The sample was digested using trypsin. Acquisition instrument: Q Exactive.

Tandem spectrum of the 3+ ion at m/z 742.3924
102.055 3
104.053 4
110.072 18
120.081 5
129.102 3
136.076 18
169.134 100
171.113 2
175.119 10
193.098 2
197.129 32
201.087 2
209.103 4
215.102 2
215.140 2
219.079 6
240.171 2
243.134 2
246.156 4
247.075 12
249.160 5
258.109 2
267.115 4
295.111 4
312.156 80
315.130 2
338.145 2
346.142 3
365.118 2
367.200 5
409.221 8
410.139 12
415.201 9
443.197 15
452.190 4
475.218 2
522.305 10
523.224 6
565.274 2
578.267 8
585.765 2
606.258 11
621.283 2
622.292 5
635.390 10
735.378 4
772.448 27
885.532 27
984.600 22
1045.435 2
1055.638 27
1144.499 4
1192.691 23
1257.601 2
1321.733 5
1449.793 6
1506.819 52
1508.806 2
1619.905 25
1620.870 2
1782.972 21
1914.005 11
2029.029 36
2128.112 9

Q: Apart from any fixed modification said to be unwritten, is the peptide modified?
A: None to report.

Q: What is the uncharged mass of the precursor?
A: Multiplying (m/z − 1.00728) by 3 gives a neutral mass of 2224.155 Da.

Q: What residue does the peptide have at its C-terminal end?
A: R = arginine.

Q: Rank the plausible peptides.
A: PVDMYIGGAEHAVLHLLYAR (prob. 0.99)

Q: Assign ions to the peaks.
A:
102.055,imm. E
104.053,imm. M
110.072,imm. H
136.076,imm. Y
169.134,a(2)
171.113,internal-IG
175.119,y(1)
197.129,b(2)
201.087,internal-AE
209.103,internal-HA
215.102,internal-VD
219.079,internal-DM-CO
246.156,y(2)
247.075,internal-DM
258.109,internal-GAE
267.115,internal-MY-CO
295.111,internal-MY
312.156,b(3)
315.130,internal-GGAE
338.145,internal-AEH
346.142,internal-VDM
409.221,y(3)
410.139,internal-DMY
415.201,a(4)
443.197,b(4)
522.305,y(4)
523.224,internal-DMYI
578.267,a(5)
585.765,b(11)++
606.258,b(5)
621.283,b(12)++
635.390,y(5)
772.448,y(6)
885.532,y(7)
984.600,y(8)
1055.638,y(9)
1192.691,y(10)
1321.733,y(11)
1449.793,y(13)
1506.819,y(14)
1619.905,y(15)
1782.972,y(16)
1914.005,y(17)
2029.029,y(18)
2128.112,y(19)

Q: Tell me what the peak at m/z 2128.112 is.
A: The identity of the m/z 2128.112 peak is y(19): the last 19 residues (VDMYIGGAEHAVLHLLYAR), charge 1+.

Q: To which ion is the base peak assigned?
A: mz=169.134; ion=a(2); description=the first 2 residues (PV), charge 1+, minus CO

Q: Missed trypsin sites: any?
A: No, none.